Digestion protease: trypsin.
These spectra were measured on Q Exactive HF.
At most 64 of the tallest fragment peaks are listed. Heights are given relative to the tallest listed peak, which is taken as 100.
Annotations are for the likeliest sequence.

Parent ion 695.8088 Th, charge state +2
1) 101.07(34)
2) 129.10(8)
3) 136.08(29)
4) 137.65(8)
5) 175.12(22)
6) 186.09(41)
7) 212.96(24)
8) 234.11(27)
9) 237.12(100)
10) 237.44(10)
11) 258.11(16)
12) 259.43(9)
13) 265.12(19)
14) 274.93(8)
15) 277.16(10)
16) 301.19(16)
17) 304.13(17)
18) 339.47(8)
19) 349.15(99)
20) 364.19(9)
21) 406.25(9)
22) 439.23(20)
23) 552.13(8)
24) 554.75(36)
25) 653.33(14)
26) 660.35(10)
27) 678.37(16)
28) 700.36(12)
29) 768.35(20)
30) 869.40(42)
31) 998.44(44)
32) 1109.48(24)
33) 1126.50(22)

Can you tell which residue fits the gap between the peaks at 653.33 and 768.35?
With a residue mass of 115.03, aspartate (D) matches the gap of 115.02.

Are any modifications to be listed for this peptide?
No, none to report.

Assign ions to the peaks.
175.12 y1+ +R, 439.23 y3+ +TY, 653.33 y5+ +DV, 768.35 y6+ +D, 869.40 y7+ +T, 998.44 y8+ +E, 1126.50 y9+ +Q, 265.12 b2+ +TY, 554.75 y9-H2O++, 237.12 a2+, 258.11 int QE, 364.19 int VTY, 101.07 Imm-Q, 136.08 Imm-Y

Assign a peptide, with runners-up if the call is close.
TYQETDDVTYR
How sure: confident, 99%

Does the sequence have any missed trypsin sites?
There are none.

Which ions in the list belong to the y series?
y1, y3, y5, y6, y7, y8 and y9.